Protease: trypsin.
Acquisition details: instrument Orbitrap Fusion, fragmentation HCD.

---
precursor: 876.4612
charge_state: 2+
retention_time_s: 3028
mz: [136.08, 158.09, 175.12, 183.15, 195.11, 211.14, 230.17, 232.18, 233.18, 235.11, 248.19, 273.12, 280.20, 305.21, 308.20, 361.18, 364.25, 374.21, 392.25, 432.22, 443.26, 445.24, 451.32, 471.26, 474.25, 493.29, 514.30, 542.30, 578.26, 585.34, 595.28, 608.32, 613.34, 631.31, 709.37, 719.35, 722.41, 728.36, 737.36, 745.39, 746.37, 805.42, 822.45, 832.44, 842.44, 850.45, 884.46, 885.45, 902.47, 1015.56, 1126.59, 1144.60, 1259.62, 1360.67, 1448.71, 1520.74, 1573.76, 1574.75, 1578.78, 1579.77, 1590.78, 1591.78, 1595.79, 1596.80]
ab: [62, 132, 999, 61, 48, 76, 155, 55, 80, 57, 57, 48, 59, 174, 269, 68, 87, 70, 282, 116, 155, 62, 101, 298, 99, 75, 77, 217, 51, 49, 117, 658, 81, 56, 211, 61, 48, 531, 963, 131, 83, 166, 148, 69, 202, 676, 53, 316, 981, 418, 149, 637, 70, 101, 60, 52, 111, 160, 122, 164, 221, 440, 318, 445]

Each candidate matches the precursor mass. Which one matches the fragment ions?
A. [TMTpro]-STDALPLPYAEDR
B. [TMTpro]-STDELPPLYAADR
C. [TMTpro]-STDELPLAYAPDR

Choice B, [TMTpro]-STDELPPLYAADR. Count the b and y ions that match: 8 for A, 15 for B and 12 for C.

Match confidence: 0.99
Fragment assignments: Y immonium at 136.08; y1-NH3 at 158.09; y1 at 175.12; int(LP-CO) at 183.15; int(PP) at 195.11; int(LP) at 211.14; int(YA) at 235.11; y2-NH3 at 273.12; cleaved tag at 305.21; int(LPP) at 308.20; y3 at 361.18; a1 at 364.25; int(PLY) at 374.21; b1 at 392.25; y4 at 432.22; int(PLYA) at 445.24; int(PPLY) at 471.26; b2 at 493.29; int(PPLYA) at 542.30; y5-NH3 at 578.26; y5 at 595.28; b3 at 608.32; int(PPLYAA) at 613.34; int(PLYAAD) at 631.31; a4 at 709.37; b4-H2O at 719.35; b4 at 737.36; y7 at 805.42; a5 at 822.45; b5-H2O at 832.44; b5 at 850.45; y8-H2O at 884.46; y8-NH3 at 885.45; y8 at 902.47; y9 at 1015.56; y10-H2O at 1126.59; y10 at 1144.60; y11 at 1259.62; y12 at 1360.67